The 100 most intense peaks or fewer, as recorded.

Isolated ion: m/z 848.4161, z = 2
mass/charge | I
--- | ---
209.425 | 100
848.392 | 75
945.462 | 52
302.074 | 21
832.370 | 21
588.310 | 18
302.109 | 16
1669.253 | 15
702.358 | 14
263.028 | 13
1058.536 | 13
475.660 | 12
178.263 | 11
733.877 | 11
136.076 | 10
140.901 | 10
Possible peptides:
* EYPTFILEDSPTQR: fairly high, 90%
Modified residues: none
Formula: C76H114N18O26
Calculated monoisotopic mass: 1694.8152 Da
Matched intensity: 31%
Backbone bonds with an ion: 5 of 13
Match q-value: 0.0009
From protein: DNA ligase (ligA, A0A3S6QMN4)
Location: 53-66
Protein's organism: Liquorilactobacillus hordei
Measured neutral mass: 1694.818 Da
Interpreted peaks: 136.076: immonium Y; 588.310: y5; 702.358: y12^2; 832.370: y7; 945.462: y8; 1058.536: y9

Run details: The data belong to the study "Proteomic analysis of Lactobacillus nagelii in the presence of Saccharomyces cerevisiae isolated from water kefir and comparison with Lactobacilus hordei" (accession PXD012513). Label-free proteomics of water kefir lactic acid bacteria (Lactobacillus nagelii and Lactobacillus hordei) grown alone or in co-culture with Saccharomyces cerevisiae, to predict metabolic exchange between bacteria and yeast. Cultures were grown in water kefir medium for 10 h in triplicate; this dataset holds a single-culture L. hordei run. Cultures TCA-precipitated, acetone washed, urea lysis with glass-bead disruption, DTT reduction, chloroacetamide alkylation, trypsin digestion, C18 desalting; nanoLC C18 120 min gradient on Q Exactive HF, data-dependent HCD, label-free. The sample: organism: Liquorilactobacillus hordei; strain: TMW 1.1822; material: whole culture cells; treatment: none (single culture); time: 10 hour; medium: water kefir medium. Enzyme: trypsin. MS2 spectra: HCD, acquired on Q Exactive HF.